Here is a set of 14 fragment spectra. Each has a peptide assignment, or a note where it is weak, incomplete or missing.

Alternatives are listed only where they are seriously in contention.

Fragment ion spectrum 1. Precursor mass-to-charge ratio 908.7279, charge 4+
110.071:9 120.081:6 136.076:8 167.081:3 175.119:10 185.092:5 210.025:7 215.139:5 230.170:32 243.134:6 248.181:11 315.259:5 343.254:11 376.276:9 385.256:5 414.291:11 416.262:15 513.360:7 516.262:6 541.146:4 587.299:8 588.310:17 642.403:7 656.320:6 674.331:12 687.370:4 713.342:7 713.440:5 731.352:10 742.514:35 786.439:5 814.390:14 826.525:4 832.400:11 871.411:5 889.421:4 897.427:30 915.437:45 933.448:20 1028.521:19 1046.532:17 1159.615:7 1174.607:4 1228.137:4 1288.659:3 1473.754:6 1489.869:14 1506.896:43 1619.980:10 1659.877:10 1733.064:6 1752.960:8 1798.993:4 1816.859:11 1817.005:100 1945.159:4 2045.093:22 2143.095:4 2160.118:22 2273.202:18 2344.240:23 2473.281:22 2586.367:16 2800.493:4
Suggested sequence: no peptide assigned

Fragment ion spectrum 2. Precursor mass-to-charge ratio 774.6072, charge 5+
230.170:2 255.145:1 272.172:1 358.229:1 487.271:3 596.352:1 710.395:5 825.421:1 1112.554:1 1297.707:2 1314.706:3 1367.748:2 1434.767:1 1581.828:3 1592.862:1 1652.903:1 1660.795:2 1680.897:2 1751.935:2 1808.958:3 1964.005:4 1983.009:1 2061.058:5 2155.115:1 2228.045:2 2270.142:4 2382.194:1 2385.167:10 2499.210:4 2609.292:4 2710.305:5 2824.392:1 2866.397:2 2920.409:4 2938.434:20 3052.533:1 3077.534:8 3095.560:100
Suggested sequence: unassigned

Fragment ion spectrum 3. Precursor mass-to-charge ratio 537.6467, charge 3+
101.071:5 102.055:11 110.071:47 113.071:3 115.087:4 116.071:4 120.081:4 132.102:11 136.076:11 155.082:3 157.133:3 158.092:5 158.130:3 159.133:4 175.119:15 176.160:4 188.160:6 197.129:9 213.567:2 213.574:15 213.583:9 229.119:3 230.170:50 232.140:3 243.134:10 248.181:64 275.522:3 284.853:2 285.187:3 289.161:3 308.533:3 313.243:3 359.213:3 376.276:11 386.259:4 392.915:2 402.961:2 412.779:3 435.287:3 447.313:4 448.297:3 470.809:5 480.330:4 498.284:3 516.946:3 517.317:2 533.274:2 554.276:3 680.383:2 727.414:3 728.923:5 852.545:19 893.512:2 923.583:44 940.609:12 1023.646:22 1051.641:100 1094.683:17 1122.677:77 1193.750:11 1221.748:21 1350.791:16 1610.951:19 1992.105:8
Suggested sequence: unidentified

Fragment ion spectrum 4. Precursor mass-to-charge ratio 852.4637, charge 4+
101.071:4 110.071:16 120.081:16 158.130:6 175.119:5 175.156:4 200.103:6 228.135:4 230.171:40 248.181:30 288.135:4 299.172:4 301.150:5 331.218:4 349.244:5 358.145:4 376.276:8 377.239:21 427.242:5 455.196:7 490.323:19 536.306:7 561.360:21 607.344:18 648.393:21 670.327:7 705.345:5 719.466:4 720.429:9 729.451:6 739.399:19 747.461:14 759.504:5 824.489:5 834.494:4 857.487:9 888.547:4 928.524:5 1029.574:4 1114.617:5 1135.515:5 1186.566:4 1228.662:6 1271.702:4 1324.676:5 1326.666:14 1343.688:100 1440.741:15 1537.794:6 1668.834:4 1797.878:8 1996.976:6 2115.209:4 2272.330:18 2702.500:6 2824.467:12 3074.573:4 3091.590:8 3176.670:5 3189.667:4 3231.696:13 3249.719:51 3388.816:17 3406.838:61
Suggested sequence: (tmt)-TMQDSVEDFK(tmt)TK(tmt)YEEEINK(tmt)R
ID confidence: high, 90%
Monoisotopic mass: 3405.8261 Da | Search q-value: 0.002 | Organism: Homo sapiens
Explained peaks:
101.071 4 imm. Q
110.071 16 ?
120.081 16 imm. F
158.130 6 ?
175.119 5 y1
175.156 4 ?
200.103 6 ?
228.135 4 ?
230.171 40 intact tag
248.181 30 ?
288.135 4 ?
299.172 4 ?
301.150 5 ?
331.218 4 b1
349.244 5 ?
358.145 4 ?
376.276 8 ?
377.239 21 ?
427.242 5 ?
455.196 7 ?
490.323 19 ?
536.306 7 ?
561.360 21 ?
607.344 18 ?
648.393 21 ?
670.327 7 ?
705.345 5 b4
719.466 4 ?
720.429 9 ?
729.451 6 ?
739.399 19 ?
747.461 14 ?
759.504 5 y4
824.489 5 ?
834.494 4 ?
857.487 9 ?
888.547 4 y5
928.524 5 ?
1029.574 4 ?
1114.617 5 ?
1135.515 5 b8
1186.566 4 ?
1228.662 6 ?
1271.702 4 ?
1324.676 5 b16 2+
1326.666 14 ?
1343.688 100 ?
1440.741 15 ?
1537.794 6 ?
1668.834 4 ?
1797.878 8 ?
1996.976 6 ?
2115.209 4 ?
2272.330 18 y12
2702.500 6 y16
2824.467 12 ?
3074.573 4 ?
3091.590 8 ?
3176.670 5 ?
3189.667 4 ?
3231.696 13 ?
3249.719 51 ?
3388.816 17 ?
3406.838 61 precursor

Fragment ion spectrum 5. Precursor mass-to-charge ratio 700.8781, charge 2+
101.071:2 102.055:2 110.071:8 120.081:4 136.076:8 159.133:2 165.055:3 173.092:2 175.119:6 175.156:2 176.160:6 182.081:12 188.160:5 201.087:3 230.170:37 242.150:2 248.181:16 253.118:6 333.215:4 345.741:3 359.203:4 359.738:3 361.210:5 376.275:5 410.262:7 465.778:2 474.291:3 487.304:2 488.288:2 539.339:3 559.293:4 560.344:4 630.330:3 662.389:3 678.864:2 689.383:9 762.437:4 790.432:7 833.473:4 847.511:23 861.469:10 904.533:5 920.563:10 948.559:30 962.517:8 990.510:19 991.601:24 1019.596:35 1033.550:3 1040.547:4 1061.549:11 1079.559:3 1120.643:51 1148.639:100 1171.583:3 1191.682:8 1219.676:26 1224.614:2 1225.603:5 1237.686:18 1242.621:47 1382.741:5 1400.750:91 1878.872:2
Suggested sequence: unidentified

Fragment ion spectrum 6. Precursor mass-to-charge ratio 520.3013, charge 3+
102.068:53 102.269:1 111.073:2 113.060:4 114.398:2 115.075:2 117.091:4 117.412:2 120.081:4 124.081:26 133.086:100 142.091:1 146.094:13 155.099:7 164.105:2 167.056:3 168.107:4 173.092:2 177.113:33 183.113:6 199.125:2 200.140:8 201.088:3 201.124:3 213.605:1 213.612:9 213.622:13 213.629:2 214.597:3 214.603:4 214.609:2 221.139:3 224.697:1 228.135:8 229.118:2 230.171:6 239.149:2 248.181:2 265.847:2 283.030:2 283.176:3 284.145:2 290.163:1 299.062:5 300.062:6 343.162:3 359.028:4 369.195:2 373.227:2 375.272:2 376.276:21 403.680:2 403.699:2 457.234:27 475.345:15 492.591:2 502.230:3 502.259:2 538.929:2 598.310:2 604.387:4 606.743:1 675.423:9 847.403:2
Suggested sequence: no reliable match

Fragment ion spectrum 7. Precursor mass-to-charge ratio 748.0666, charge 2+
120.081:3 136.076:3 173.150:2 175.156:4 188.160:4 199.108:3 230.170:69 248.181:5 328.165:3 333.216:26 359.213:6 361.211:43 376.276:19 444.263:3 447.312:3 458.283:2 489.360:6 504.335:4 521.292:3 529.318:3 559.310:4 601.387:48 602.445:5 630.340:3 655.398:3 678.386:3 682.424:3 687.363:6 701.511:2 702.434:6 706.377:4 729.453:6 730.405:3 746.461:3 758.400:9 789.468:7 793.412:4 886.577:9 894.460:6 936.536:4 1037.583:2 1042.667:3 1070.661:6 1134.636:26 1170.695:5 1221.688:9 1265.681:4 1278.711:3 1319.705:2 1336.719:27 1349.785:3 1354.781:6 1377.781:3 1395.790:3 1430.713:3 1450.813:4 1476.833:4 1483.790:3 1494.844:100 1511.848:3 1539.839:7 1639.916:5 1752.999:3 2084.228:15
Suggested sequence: unknown

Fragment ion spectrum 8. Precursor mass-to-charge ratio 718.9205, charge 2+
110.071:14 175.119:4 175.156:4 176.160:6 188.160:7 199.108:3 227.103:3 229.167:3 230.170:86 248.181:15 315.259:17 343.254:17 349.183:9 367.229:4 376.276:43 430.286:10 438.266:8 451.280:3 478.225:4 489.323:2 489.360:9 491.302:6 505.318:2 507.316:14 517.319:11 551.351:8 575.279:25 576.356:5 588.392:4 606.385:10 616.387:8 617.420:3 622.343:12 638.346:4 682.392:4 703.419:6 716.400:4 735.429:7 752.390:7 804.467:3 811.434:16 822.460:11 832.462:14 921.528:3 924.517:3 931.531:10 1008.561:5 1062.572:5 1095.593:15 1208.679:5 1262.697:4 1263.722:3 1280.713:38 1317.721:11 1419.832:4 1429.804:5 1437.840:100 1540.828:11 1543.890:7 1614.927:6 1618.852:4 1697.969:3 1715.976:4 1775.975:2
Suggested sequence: no confident match

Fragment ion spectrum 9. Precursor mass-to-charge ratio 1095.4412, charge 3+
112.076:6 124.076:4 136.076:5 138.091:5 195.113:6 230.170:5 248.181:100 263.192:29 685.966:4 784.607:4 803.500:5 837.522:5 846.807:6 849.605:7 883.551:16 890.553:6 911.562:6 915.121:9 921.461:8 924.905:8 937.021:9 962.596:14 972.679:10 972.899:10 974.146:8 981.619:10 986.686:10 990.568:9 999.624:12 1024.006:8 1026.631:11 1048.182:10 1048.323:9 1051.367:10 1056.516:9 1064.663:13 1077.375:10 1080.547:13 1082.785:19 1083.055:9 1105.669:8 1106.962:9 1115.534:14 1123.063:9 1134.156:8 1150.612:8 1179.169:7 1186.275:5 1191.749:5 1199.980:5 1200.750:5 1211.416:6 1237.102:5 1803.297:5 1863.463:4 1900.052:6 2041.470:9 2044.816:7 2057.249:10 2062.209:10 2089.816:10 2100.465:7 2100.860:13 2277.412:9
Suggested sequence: not identified

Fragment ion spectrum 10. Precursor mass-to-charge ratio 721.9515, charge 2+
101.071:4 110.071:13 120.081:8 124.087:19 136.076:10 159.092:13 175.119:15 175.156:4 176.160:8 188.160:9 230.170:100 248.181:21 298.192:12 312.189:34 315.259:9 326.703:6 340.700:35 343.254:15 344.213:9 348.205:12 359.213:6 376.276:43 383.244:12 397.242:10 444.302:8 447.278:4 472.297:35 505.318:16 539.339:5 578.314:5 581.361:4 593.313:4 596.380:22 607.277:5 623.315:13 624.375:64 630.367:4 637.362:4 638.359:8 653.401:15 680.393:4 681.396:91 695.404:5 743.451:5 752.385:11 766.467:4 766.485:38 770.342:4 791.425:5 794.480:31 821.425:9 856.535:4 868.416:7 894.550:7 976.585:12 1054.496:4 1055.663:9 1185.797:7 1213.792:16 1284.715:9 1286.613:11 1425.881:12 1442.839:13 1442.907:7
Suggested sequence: no peptide assigned

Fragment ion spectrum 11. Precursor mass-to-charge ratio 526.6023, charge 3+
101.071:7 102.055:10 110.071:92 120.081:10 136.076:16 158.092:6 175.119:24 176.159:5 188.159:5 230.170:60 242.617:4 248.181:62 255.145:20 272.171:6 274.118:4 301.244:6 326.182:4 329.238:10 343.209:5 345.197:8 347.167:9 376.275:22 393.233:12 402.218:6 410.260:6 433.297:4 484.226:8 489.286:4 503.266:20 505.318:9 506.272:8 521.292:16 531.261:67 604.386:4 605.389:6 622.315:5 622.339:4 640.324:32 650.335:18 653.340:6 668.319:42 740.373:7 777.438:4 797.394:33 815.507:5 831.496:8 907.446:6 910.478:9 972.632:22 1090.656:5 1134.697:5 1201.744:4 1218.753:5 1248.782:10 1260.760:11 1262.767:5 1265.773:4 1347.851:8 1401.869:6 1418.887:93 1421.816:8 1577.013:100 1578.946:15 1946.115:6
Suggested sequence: (tmt)-EFSFGYWSK(ac)R
ID confidence: very low, 15%
Alternatives: (tmt)-MGAGATGRAMDGPR with an M+1 precursor (very low, 15%)
Another sequence also explains some of the peaks.
Explained peaks under the best match:
101.071 7 ?
102.055 10 imm. E
110.071 92 ?
120.081 10 imm. F
136.076 16 imm. Y
158.092 6 y1-NH3
175.119 24 y1
176.159 5 ?
188.159 5 ?
230.170 60 intact tag
242.617 4 ?
248.181 62 ?
255.145 20 ?
272.171 6 ?
274.118 4 ?
301.244 6 ?
326.182 4 ?
329.238 10 ?
343.209 5 ?
345.197 8 ?
347.167 9 ?
376.275 22 ?
393.233 12 ?
402.218 6 ?
410.260 6 ?
433.297 4 ?
484.226 8 ?
489.286 4 ?
503.266 20 ?
505.318 9 ?
506.272 8 b2
521.292 16 ?
531.261 67 ?
604.386 4 ?
605.389 6 ?
622.315 5 ?
622.339 4 ?
640.324 32 ?
650.335 18 ?
653.340 6 ?
668.319 42 ?
740.373 7 b4
777.438 4 ?
797.394 33 b5
815.507 5 ?
831.496 8 ?
907.446 6 ?
910.478 9 ?
972.632 22 ?
1090.656 5 ?
1134.697 5 ?
1201.744 4 ?
1218.753 5 ?
1248.782 10 ?
1260.760 11 ?
1262.767 5 ?
1265.773 4 ?
1347.851 8 ?
1401.869 6 ?
1418.887 93 ?
1421.816 8 ?
1577.013 100 ?
1578.946 15 ?
1946.115 6 ?

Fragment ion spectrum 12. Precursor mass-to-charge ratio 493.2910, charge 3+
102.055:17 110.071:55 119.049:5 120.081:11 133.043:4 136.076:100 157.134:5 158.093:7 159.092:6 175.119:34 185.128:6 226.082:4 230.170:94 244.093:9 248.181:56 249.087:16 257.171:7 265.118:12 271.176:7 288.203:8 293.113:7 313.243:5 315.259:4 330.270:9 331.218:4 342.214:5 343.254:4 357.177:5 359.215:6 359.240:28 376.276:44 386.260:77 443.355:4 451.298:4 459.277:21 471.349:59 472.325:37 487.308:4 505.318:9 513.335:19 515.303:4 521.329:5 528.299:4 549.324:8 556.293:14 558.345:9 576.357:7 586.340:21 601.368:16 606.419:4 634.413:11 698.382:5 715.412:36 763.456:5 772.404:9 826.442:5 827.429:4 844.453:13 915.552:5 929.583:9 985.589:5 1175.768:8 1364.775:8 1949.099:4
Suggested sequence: (tmt)-EARWPHLALR
ID confidence: high, 90%
Monoisotopic mass: 1476.8517 Da | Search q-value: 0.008 | Organism: Homo sapiens
Explained peaks:
102.055 17 imm. E
110.071 55 imm. H
119.049 5 ?
120.081 11 ?
133.043 4 ?
136.076 100 ?
157.134 5 ?
158.093 7 y1-NH3
159.092 6 imm. W
175.119 34 y1
185.128 6 ?
226.082 4 ?
230.170 94 intact tag
244.093 9 ?
248.181 56 ?
249.087 16 ?
257.171 7 ?
265.118 12 ?
271.176 7 y2-NH3
288.203 8 y2
293.113 7 ?
313.243 5 ?
315.259 4 ?
330.270 9 ?
331.218 4 a1
342.214 5 y3-NH3
343.254 4 ?
357.177 5 ?
359.215 6 b1
359.240 28 y3
376.276 44 ?
386.260 77 ?
443.355 4 ?
451.298 4 ?
459.277 21 ?
471.349 59 ?
472.325 37 y4
487.308 4 ?
505.318 9 ?
513.335 19 ?
515.303 4 ?
521.329 5 ?
528.299 4 ?
549.324 8 ?
556.293 14 ?
558.345 9 ?
576.357 7 ?
586.340 21 ?
601.368 16 ?
606.419 4 ?
634.413 11 ?
698.382 5 ?
715.412 36 ?
763.456 5 ?
772.404 9 ?
826.442 5 ?
827.429 4 ?
844.453 13 ?
915.552 5 ?
929.583 9 ?
985.589 5 ?
1175.768 8 ?
1364.775 8 ?
1949.099 4 ?

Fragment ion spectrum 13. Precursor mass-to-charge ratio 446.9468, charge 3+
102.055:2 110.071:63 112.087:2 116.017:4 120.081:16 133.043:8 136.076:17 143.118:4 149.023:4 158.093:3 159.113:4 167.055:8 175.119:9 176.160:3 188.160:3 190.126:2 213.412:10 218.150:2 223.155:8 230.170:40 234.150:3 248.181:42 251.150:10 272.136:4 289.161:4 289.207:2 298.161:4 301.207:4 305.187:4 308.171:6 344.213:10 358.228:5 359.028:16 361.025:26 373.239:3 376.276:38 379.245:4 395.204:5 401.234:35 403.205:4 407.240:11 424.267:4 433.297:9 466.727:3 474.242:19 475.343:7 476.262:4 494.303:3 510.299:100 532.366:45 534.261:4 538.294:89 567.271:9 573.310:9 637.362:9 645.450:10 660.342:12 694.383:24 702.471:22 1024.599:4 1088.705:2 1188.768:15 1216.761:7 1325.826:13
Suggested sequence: not identified

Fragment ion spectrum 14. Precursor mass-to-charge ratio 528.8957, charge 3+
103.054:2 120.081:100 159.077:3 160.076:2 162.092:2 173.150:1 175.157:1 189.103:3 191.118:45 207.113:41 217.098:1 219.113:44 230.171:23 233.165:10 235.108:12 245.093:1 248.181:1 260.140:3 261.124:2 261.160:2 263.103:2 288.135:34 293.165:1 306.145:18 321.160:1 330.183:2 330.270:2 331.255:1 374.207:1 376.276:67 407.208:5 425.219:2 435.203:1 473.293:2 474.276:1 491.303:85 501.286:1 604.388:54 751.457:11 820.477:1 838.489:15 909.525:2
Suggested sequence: unassigned

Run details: The sample analysed here came from Homo sapiens. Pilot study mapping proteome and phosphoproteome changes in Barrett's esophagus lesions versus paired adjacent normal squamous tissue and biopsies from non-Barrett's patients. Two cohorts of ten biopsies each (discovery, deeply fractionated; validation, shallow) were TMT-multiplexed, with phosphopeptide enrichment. Peptides were produced with trypsin as the protease. The instrument used was Q Exactive HF-X. The peak lists were processed by MaxQuant, which moves fragments of known charge to their 1+ m/z.